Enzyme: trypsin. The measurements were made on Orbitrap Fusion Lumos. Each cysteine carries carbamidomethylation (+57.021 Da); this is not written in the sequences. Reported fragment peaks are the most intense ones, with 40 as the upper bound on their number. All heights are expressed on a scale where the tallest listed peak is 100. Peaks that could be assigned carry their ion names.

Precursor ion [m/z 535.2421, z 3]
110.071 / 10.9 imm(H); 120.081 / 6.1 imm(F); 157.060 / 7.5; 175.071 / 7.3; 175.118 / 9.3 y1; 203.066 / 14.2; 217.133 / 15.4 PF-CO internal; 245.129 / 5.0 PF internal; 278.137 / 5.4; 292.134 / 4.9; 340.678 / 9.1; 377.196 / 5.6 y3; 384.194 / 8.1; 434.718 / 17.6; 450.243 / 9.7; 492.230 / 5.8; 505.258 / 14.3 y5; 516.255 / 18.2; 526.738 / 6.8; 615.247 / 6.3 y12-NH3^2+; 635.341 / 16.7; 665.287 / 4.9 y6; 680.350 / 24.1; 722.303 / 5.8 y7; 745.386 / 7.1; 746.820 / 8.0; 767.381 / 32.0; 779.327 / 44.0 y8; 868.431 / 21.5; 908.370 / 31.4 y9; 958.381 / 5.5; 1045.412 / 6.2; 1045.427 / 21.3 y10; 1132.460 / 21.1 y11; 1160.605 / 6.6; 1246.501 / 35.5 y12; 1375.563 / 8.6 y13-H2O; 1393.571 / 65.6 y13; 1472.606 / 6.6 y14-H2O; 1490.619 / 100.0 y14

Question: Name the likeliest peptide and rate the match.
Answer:
- IPFNSHEGGCGAAMR, 99%

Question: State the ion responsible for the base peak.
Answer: Ion: y14. m/z: 1490.619. Corresponds to the last 14 residues (PFNSHEGGCGAAMR), charge 1+.